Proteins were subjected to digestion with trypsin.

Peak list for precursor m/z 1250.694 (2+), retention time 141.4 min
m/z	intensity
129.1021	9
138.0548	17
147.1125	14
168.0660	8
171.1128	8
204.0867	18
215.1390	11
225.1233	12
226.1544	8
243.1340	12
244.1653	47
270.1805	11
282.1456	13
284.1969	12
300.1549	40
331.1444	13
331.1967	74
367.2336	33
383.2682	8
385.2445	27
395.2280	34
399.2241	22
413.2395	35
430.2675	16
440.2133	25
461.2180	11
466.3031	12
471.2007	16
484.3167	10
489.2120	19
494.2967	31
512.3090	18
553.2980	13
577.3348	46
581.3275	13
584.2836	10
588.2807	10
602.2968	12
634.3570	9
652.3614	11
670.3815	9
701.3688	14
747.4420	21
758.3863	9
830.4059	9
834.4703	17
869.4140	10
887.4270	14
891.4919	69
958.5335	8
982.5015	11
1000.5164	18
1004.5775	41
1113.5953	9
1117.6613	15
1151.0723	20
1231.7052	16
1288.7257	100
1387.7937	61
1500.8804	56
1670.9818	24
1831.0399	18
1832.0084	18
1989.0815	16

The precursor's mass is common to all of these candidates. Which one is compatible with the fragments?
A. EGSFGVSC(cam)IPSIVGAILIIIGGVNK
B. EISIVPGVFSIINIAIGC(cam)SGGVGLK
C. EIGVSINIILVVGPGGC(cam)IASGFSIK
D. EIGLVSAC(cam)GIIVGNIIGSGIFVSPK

D, that is, EIGLVSAC(cam)GIIVGNIIGSGIFVSPK.

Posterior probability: 0.99
Annotated peaks: 147.1125 y1+, 244.1653 y2+, 331.1967 y3+, 430.2675 y4+, 577.3348 y5+, 747.4420 y7+, 834.4703 y8+, 891.4919 y9+, 1004.5775 y10+, 1117.6613 y11+, 1231.7052 y12+, 1288.7257 y13+, 1387.7937 y14+, 1500.8804 y15+, 1670.9818 y17+, 1989.0815 y20+, 243.1340 b2+, 300.1549 b3+, 413.2395 b4+, 512.3090 b5+, 670.3815 b7+, 830.4059 b8+, 887.4270 b9+, 1000.5164 b10+, 1113.5953 b11+, 129.1021 y1-H2O+, 226.1544 y2-H2O+, 225.1233 b2-H2O+, 282.1456 b3-H2O+, 395.2280 b4-H2O+, 494.2967 b5-H2O+, 581.3275 b6-H2O+, 652.3614 b7-H2O+, 869.4140 b9-H2O+, 982.5015 b10-H2O+, 215.1390 a2+, 385.2445 a4+, 484.3167 a5+, 171.1128 internal IG, 270.1805 internal GLV, 284.1969 internal IGL, 331.1444 internal C(cam)GI, 383.2682 internal IGLV